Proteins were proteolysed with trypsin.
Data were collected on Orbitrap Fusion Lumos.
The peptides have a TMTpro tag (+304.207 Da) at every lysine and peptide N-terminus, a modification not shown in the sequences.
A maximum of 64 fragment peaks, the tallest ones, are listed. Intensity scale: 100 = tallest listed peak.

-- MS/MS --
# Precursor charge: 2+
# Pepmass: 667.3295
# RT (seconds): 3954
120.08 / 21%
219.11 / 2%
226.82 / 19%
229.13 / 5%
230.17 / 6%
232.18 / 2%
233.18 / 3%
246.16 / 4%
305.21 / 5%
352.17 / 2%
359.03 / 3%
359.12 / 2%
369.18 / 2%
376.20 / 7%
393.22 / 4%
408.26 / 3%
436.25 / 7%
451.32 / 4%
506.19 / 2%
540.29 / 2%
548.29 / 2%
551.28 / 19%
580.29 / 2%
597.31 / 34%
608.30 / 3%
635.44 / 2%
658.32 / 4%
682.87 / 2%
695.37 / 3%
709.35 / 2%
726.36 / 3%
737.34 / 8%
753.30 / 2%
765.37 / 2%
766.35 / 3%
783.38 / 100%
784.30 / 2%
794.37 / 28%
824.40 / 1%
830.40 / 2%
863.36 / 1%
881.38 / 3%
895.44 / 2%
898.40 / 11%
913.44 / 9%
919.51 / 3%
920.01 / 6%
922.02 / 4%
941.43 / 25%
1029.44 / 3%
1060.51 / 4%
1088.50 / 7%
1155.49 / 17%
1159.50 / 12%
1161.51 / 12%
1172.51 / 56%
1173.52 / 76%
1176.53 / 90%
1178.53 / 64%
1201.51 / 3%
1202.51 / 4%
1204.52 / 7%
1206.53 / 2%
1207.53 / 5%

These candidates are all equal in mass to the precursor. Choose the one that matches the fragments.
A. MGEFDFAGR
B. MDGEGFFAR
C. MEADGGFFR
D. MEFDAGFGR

B
Matched b and y ion counts: 2 for A, 14 for B, 2 for C and 2 for D.

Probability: 99%
Peak annotations:
F immonium 120.08
int. FA 219.11
y(2)-17 229.13
y(2) 246.16
intact tag 305.21
int. GFF 352.17
int. DGEG 359.12
y(3)-17 376.20
y(3) 393.22
a(1) 408.26
b(1) 436.25
y(4) 540.29
b(2) 551.28
y(5)-17 580.29
y(5) 597.31
b(3) 608.30
prec-18^2 658.32
a(4) 709.35
y(6) 726.36
b(4) 737.34
y(7)-18 765.37
y(7)-17 766.35
y(7) 783.38
b(5) 794.37
y(8)-17 881.38
y(8) 898.40
a(6) 913.44
b(6) 941.43
a(7) 1060.51
b(7) 1088.50